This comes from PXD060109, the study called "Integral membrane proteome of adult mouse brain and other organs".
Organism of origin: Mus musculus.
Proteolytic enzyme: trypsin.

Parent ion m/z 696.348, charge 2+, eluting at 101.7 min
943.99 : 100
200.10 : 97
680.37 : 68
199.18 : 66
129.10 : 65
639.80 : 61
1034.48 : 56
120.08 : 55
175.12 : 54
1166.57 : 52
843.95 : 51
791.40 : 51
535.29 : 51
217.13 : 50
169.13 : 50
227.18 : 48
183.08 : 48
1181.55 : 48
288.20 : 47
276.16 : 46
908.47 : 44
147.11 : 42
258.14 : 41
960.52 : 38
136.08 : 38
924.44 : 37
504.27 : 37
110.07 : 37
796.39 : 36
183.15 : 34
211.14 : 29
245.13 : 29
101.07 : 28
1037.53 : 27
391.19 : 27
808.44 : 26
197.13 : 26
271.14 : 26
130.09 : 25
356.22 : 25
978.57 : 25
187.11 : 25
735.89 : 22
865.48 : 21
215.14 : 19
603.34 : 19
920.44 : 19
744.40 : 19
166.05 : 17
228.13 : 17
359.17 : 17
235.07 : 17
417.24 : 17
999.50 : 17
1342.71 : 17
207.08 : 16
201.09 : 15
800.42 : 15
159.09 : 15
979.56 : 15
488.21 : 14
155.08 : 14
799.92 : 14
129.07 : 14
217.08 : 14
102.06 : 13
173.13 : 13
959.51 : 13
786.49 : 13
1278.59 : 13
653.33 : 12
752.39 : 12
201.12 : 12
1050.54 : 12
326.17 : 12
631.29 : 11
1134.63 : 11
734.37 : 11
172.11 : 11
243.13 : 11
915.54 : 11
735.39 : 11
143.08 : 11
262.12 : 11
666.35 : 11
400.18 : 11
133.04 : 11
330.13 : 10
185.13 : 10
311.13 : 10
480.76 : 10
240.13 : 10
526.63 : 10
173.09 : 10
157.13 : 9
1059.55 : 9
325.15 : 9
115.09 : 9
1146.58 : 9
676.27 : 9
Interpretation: LPFNEGMVLDEK (0.99)
Mods: none
Formula: C62H98N14O20S
Monoisotopic mass: 1390.6803 Da
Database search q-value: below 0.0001
Neutral mass: 1390.681 Da
Order taken from the database: none
Fragment assignments: y1-H2O = 129.10, y11^2 = 639.80, y9 = 1034.48, immonium F = 120.08, y7 = 791.40, y10 = 1181.55, y2 = 276.16, y1 = 147.11, y2-H2O = 258.14, y4 = 504.27, a2 = 183.15, b2 = 211.14, y3 = 391.19, y1-NH3 = 130.09, y5 = 603.34, y8 = 920.44, int PFN = 359.17, int PFNE = 488.21, immonium E = 102.06, y11 = 1278.59, y11-NH3^2 = 631.29, y6 = 734.37, int PFNEGM = 676.27